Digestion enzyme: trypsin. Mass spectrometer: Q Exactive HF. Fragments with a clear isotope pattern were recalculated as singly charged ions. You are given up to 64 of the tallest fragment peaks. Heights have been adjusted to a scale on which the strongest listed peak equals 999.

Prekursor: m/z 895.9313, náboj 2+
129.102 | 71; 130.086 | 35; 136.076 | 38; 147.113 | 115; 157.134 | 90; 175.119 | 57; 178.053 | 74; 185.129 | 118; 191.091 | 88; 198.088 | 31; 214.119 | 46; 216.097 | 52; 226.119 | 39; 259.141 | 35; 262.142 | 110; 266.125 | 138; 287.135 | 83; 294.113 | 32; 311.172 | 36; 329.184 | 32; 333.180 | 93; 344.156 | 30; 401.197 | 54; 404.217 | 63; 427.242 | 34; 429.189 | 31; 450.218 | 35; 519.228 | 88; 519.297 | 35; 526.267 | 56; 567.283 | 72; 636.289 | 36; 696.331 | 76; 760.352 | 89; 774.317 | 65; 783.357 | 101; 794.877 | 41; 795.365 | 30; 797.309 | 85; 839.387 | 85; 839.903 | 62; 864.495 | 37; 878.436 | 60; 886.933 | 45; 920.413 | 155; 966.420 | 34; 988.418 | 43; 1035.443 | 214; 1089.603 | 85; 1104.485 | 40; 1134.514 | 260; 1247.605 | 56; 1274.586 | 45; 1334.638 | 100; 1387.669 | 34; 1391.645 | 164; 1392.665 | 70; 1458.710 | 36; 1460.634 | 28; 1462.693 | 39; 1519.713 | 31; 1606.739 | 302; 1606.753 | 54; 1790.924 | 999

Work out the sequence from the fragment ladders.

The precursor ion (m/z 895.9313, charge 2+) has a neutral mass of 1789.848 Da.

Take water plus a proton (19.018) as the start and read the y series from the C-terminus:
y1 147.113: +128.095 = K
y2 262.142: +115.029 = D
y3 333.180: +71.038 = A
y4 404.217: +71.037 = A
y5 567.283: +163.066 = Y
y6 696.331: +129.048 = E
y7 783.357: +87.026 = S
y8 920.413: +137.056 = H
y9 1035.443: +115.030 = D
y10 1134.514: +99.071 = V
y11 1247.605: +113.091 = L/I
y12 1334.638: +87.033 = S
y13 1391.645: +57.007 = G
y14 1462.693: +71.048 = A
y15 1519.713: +57.020 = G
y16 1606.739: +87.026 = S
What is left from the last y ion to MH+: 184.12 = a gap, perhaps A + L/I

b series, read from the N-terminus, starting from a proton (1.007):
b2 185.129: +184.122 = a gap, perhaps A + L/I
b4 329.184: +144.055 = a gap, perhaps G + S
b? 1387.669: +1058.485 = an unresolved gap
b? 1458.710: +71.041 = A
Subtracting water and the last b ion from MH+: 314.13 = a gap, perhaps Q + W

From these steps alone: <184.122>SGAGSLVDHSEYAADK. Leu and Ile weigh the same, so both are written L.

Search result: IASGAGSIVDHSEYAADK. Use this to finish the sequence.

The gap of 184.122 is IA, calculated 184.121.
Peptide mass: 1789.848 Da (calculated).

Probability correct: 99%
Marked peaks: 1606.739 -> y16 | 1134.514 -> y10 | 1035.443 -> y9 | 1391.645 -> y13 | 920.413 -> y8 | 185.129 -> b2 | 147.113 -> y1 | 262.142 -> y2 | 783.357 -> y7 | 1334.638 -> y12 | 333.180 -> y3 | 157.134 -> a2 | 760.352 -> y15^2+ | 839.387 -> y17^2+ | 287.135 -> int(ASGA) | 696.331 -> y6 | 567.283 -> y5 | 129.102 -> y1-H2O | 404.217 -> y4 | 526.267 -> b7-H2O | 1247.605 -> y11 | 216.097 -> int(ASG) | 886.933 -> precursor-H2O^2+ | 794.877 -> y16-H2O^2+ | 1462.693 -> y14 | 136.076 -> imm Y | 311.172 -> b4-H2O | 1458.710 -> b15 | 130.086 -> y1-NH3 | 1387.669 -> b14 | 329.184 -> b4 | 198.088 -> int(ASG-H2O) | 1519.713 -> y15 | 795.365 -> y16-NH3^2+